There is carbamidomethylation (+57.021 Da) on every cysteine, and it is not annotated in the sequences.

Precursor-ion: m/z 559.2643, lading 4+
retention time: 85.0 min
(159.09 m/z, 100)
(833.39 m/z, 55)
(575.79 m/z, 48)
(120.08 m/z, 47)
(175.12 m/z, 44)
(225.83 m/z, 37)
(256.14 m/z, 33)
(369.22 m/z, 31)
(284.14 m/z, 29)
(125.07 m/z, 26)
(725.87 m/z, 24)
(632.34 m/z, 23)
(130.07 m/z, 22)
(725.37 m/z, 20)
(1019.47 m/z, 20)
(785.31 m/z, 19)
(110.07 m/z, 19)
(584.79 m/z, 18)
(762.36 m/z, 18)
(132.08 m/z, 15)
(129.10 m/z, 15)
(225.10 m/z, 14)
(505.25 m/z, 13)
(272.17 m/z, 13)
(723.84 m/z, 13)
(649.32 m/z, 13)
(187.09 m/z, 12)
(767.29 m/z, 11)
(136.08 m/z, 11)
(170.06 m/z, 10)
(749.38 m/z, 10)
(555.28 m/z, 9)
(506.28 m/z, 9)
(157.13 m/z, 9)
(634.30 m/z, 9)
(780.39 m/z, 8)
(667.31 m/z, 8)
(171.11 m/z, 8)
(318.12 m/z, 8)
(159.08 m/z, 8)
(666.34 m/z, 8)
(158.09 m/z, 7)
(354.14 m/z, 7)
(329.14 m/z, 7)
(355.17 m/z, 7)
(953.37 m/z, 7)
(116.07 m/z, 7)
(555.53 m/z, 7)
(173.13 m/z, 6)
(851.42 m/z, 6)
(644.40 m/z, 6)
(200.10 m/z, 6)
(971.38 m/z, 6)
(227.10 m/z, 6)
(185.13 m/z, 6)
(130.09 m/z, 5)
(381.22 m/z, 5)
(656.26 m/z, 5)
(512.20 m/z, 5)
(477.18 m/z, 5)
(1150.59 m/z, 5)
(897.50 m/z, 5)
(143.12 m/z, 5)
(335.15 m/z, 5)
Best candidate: SHEGTSGEWIWES[Dehydrated]LFHPPR (prob. 0.55); SHEGTSGEWIWE[Dehydrated]SLFHPPR (prob. 0.35)
The doubt is over which residue is modified.
Taxon: Homo sapiens; Neutral mass: 2233.028 Da
Peak annotations under the best match: 110.07 (Imm-H), 120.08 (Imm-F), 158.09 (y1-NH3), 159.08 (internal GT), 159.09 (Imm-W), 175.12 (y1), 225.10 (b2), 272.17 (y2), 354.14 (b3), 369.22 (y3), 477.18 (b9-H2O 2+), 506.28 (y4), 512.20 (b5), 575.79 (y9 2+), 632.34 (y10 2+), 656.26 (b7), 725.37 (y11 2+), 725.87 (y11 2+ isotope), 767.29 (b8-H2O), 785.31 (b8), 953.37 (b9-H2O), 971.38 (b9), 1150.59 (y9)

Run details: The sample under study is from Homo sapiens. Sample details: strain: Expi293F; material: purified recombinant PBAF complex bound to acetylated nucleosome; treatment: DSS cross-linking with ADP-BeF3. The digestion used trypsin. Acquired on Q Exactive with HCD.